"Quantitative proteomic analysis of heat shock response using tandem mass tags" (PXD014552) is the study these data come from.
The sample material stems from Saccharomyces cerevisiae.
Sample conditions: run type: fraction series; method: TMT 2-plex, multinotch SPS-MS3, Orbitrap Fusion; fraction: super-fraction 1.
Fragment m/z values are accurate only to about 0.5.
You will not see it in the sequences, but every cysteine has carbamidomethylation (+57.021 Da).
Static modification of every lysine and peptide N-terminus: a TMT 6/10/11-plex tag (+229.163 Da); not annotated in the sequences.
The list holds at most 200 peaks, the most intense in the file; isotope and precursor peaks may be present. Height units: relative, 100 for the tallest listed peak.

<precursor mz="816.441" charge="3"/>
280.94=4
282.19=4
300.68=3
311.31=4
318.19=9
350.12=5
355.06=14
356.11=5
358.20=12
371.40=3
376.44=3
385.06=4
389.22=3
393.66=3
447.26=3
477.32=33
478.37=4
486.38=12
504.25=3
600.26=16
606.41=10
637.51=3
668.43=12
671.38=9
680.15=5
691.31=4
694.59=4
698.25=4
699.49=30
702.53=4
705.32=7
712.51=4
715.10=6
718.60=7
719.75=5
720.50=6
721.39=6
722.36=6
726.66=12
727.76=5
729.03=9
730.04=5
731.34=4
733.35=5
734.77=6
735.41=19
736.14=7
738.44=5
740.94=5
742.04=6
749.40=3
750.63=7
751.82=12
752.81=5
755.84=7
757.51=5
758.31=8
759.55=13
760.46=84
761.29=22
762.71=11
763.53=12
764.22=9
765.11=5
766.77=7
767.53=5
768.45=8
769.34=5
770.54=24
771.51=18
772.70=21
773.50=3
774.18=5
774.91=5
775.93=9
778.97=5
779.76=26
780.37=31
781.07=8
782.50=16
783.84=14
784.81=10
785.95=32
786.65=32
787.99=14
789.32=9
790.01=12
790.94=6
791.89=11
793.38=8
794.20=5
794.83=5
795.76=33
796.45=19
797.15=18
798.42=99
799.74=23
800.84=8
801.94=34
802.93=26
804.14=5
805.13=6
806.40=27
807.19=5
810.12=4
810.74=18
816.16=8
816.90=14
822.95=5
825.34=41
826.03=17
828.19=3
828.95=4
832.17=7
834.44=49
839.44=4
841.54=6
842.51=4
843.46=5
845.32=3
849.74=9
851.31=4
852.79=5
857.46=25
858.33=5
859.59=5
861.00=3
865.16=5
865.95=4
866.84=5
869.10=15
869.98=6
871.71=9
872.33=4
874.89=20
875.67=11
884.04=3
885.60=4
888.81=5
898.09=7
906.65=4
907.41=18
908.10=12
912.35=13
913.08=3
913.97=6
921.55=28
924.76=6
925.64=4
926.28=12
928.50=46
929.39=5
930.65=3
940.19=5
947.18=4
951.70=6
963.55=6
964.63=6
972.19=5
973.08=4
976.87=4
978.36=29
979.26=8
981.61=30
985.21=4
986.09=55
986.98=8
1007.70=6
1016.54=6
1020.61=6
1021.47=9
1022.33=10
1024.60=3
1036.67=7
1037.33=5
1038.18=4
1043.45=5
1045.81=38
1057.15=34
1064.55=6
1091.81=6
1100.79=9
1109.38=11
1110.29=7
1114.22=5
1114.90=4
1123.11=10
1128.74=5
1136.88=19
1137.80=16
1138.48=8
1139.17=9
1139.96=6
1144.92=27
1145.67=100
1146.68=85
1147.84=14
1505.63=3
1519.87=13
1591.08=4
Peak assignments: y4 (477.32), y5 (606.41), y6 (705.32), y7 (806.40), y8 (907.41), y9 (978.36), y10++ (668.43), y12 (1519.87), y12++ (760.46), y13++ (795.76), y15++ (874.89), y17++ (981.61), y18++ (1045.81), b1 (358.20), b2 (486.38), b3 (600.26), b4 (699.49), b5 (786.65), b6 (857.46), b7 (928.50), b10++ (735.41), b14++ (921.55), b15++ (986.09), b16++ (1021.47), b17++ (1057.15), y2-NH3 (318.19), y7-NH3 (789.32), b5-H2O (768.45), b10-H2O++ (726.66), a4 (671.38), p-H2O+++ (810.74), y4 isotope (478.37), b5-H2O isotope (769.34), b6 isotope (858.33), b7 isotope (929.39), y9 isotope (979.26)
Leading candidate: QQNVSAAPSKATTVEAACR, secure
Calculated mass: 2446.3004 Da | From protein: Phosphate system positive regulatory protein PHO4 (PHO4, P07270) | Protein's organism: Saccharomyces cerevisiae | Order not fixed by the main ion series: P8-S9, C18-R19